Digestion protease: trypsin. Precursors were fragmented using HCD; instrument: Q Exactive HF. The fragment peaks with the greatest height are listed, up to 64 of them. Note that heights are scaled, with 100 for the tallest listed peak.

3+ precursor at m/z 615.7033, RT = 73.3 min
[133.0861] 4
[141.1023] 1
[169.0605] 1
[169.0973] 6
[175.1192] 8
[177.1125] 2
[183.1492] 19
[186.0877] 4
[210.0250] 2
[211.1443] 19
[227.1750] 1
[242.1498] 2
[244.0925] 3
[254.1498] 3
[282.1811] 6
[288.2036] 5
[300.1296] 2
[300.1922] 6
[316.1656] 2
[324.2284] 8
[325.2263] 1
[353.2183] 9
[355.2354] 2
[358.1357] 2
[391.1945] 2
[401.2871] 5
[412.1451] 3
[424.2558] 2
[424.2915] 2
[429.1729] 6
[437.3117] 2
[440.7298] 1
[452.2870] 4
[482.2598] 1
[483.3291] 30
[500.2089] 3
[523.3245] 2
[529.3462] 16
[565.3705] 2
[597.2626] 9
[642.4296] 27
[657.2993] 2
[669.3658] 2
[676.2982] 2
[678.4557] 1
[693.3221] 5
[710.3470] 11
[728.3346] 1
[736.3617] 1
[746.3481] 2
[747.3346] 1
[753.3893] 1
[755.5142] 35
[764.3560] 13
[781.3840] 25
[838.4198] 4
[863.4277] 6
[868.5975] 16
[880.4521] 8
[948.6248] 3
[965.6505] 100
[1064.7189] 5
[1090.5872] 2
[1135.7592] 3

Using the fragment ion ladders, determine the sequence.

For precursor m/z 615.7033 and charge 3+: neutral mass 1844.088 Da.

Stepping through the y ions from the C-terminus, beginning from water plus a proton (19.018):
y1 175.1192: +156.1014 = R
y2 288.2036: +113.0844 = L/I
y3 401.2871: +113.0835 = L/I
y4 529.3462: +128.0591 = Q
y5 642.4296: +113.0834 = L/I
y6 755.5142: +113.0846 = L/I
y7 868.5975: +113.0833 = L/I
y8 965.6505: +97.0530 = P
y9 1064.7189: +99.0684 = V
y10 1135.7592: +71.0403 = A
The gap from the last y ion to the whole peptide (MH+) is 709.34, which corresponds to an unresolved gap

b ladder from the N-terminus, baseline proton = 1.007:
b2 186.0877: +185.0804 = a gap that fits A + N, or G + Q (order open)
b3 300.1296: +114.0419 = N
b4 429.1729: +129.0433 = E
b6 597.2626: +168.0897 = a gap that fits A + P (order open)
b7 710.3470: +113.0844 = L/I
b8 781.3840: +71.0370 = A
b9 880.4521: +99.0681 = V
b11 1090.5872: +210.1351 = a gap that fits L/I + P (order open)

Partial sequence: {185.0804}NE{168.0897}LAVPLLLQLLR. Mass does not tell L from I, so L stands for either.

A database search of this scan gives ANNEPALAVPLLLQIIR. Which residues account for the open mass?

Gap 185.0804 -> AN (185.080)
Gap 168.0897 -> PA (168.090)
The whole peptide comes to 1844.088 Da, against 1844.088 measured.

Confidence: very high, 99%
Identified fragments:
141.10 → internal PA-CO
169.06 → b2-NH3
169.10 → internal PA
175.12 → y1
183.15 → internal PL-CO
186.09 → b2
211.14 → internal PL
227.18 → internal LL
242.15 → internal LQ
244.09 → internal NE
282.18 → internal PAL
288.20 → y2
300.13 → b3
324.23 → internal PLL
353.22 → internal PALA
355.24 → internal LLQ
358.14 → internal NNE
401.29 → y3
412.15 → b4-NH3
429.17 → b4
437.31 → internal PLLL
452.29 → internal PALAV
483.33 → y8(2+)
529.35 → y4
565.37 → internal PLLLQ
597.26 → b6
642.43 → y5
678.46 → internal PLLLQI
693.32 → b7-NH3
710.35 → b7
753.39 → a8
755.51 → y6
764.36 → b8-NH3
781.38 → b8
863.43 → b9-NH3
868.60 → y7
880.45 → b9
948.62 → y8-NH3
965.65 → y8
1064.72 → y9
1090.59 → b11
1135.76 → y10